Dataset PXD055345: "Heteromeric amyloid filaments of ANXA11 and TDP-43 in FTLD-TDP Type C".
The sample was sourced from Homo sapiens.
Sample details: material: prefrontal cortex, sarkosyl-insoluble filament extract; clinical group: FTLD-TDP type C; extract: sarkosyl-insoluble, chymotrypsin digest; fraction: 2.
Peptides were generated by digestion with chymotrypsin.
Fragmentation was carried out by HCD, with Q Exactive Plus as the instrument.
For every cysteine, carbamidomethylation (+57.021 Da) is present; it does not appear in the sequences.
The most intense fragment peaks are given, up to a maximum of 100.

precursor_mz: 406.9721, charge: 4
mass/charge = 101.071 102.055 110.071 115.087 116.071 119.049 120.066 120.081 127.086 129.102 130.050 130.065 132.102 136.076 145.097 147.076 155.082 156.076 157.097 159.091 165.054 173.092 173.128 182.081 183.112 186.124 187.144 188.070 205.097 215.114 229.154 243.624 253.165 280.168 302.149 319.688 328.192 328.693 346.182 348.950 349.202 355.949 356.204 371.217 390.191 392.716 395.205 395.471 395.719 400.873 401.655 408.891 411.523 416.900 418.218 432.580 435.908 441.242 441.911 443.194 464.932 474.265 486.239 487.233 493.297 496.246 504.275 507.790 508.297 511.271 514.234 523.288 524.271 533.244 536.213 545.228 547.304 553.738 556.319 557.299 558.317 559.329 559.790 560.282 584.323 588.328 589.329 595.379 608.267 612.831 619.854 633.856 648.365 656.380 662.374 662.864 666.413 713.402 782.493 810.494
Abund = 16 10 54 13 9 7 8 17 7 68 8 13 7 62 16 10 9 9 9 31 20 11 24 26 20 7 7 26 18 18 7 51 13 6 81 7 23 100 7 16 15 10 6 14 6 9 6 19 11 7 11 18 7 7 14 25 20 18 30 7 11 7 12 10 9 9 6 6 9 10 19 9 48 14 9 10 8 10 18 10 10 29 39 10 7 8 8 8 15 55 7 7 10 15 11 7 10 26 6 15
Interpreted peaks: 205.10 [y1] | 302.15 [y2] | 507.79 [y9 2+] | 556.32 [y10 2+] | 371.22 [y10 3+] | 504.28 [y14 3+] | 523.29 [y15 3+] | 392.72 [y15 4+] | 443.19 [b5] | 514.23 [b6] | 612.83 [b13 2+] | 408.89 [b13 3+] | 662.37 [b14 2+] | 441.91 [b14 3+] | 474.27 [b15 3+] | 511.27 [b11-H2O 2+] | 486.24 [a6] | 159.09 [immonium W]
Top hit: GGDRGAPKRGSGKVPW - 99%
Formula: C70H113N25O20
Matched intensity: 22%
Backbone bonds with an ion: 8 of 15
Protein's organism: Homo sapiens
Order taken from the database: D3-G5, K8-K13